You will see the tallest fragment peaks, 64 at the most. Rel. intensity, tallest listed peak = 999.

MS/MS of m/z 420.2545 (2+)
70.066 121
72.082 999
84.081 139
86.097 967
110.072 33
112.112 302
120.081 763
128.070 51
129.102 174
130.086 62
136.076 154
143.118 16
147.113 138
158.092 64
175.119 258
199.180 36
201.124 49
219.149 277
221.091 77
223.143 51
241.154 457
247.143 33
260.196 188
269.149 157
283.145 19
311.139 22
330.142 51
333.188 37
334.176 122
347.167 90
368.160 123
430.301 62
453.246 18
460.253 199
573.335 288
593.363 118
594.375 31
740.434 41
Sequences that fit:
1. VFYGILK: very strong
Calculated mass: 838.4953 Da
Error: -1.0 ppm
Backbone bonds with an ion: 5 of 6
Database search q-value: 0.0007
Neutral mass: 838.494 Da
Marked peaks:
70.066 121 unassigned
72.082 999 immonium V
84.081 139 immonium K-NH3
86.097 967 immonium L/I
110.072 33 unassigned
112.112 302 unassigned
120.081 763 immonium F
128.070 51 unassigned
129.102 174 y1-H2O
130.086 62 y1-NH3
136.076 154 immonium Y
143.118 16 unassigned
147.113 138 y1
158.092 64 unassigned
175.119 258 unassigned
199.180 36 unassigned
201.124 49 unassigned
219.149 277 a2
221.091 77 internal-YG
223.143 51 unassigned
241.154 457 unassigned
247.143 33 b2
260.196 188 y2
269.149 157 unassigned
283.145 19 internal-FY-CO
311.139 22 internal-FY
330.142 51 unassigned
333.188 37 unassigned
334.176 122 internal-YGI
347.167 90 unassigned
368.160 123 internal-FYG
430.301 62 y4
453.246 18 unassigned
460.253 199 unassigned
573.335 288 unassigned
593.363 118 y5
594.375 31 unassigned
740.434 41 y6

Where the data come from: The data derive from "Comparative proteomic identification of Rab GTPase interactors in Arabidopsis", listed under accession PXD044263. Origin (species): Arabidopsis thaliana. The sample: strain: Col-0; material: roots; treatment: naphthyl acetic acid; dose: 5 µM; time: 3 days after treatment (17 days growth); medium: 0.3x Murashige and Skoog, 1% sucrose, liquid; extract: anti-GFP co-immunoprecipitation of crosslinked microsomes. Digestion of the proteins employed trypsin. Measured on Q Exactive.